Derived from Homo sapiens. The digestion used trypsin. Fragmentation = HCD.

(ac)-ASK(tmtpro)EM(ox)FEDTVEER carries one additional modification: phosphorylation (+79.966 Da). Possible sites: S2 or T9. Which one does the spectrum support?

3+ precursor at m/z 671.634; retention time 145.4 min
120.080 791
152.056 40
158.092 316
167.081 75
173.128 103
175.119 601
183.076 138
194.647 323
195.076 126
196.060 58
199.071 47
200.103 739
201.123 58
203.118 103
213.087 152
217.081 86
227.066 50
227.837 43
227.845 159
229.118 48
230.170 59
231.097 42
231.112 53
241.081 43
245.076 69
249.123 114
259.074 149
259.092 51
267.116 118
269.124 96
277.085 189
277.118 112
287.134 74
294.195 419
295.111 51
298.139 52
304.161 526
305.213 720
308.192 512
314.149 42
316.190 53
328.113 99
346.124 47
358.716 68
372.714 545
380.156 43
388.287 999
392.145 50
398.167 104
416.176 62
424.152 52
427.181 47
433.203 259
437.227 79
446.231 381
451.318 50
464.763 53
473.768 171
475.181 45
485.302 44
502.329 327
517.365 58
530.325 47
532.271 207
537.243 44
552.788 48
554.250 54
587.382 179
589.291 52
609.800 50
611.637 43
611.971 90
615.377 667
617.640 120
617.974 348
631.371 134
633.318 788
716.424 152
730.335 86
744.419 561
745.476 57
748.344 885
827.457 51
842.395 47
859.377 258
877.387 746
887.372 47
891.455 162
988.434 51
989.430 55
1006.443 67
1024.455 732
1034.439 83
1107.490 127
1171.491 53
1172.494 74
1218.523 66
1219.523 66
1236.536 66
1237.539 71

Ion evidence (y(5) at 633.318, y(6) at 748.344 and y(7) at 877.387) fits S2, not T9. The position is S2, as in (ac)-AS(ph)K(tmtpro)EM(ox)FEDTVEER.

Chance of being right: 99%
Peak identities: 175.119 -> y(1) +R, 304.161 -> y(2) +E, 433.203 -> y(3) +E, 532.271 -> y(4) +V, 633.318 -> y(5) +T, 748.344 -> y(6) +D, 877.387 -> y(7) +E, 1024.455 -> y(8) +F, 1171.491 -> y(9) +M(ox), 842.395 -> b(4), 989.430 -> b(5) +M(ox), 158.092 -> y(1)-NH3, 287.134 -> y(2)-NH3, 416.176 -> y(3)-NH3, 730.335 -> y(6)-H2O, 859.377 -> y(7)-H2O, 1006.443 -> y(8)-H2O, 1107.490 -> y(9)-CH4SO, 1236.536 -> y(10)-CH4SO, 183.076 -> b(2)-H3PO4, 615.377 -> b(3)-H3PO4, 308.192 -> b(3)-H3PO4++, 744.419 -> b(4)-H3PO4, 372.714 -> b(4)-H3PO4++, 891.455 -> b(5)-H3PO4, 446.231 -> b(5)-H3PO4++, 173.128 -> internal TV-CO, 199.071 -> internal DT-H2O, 201.123 -> internal TV, 217.081 -> internal DT, 227.066 -> internal ED-H2O, 229.118 -> internal VE, 231.097 -> internal EE-CO, 241.081 -> internal EE-H2O, 245.076 -> internal ED, 249.123 -> internal FE-CO, 259.074 -> internal EM(ox)-H2O, 259.092 -> internal EE, 267.116 -> internal M(ox)F-CO, 277.085 -> internal EM(ox), 277.118 -> internal FE, 295.111 -> internal M(ox)F, 328.113 -> internal EDT-H2O, 346.124 -> internal EDT, 392.145 -> internal FED, 424.152 -> internal EM(ox)F, 120.080 -> imm F, 305.213 -> whole tag, 1172.494 -> y(9) isotope, 1237.539 -> y(10)-CH4SO isotope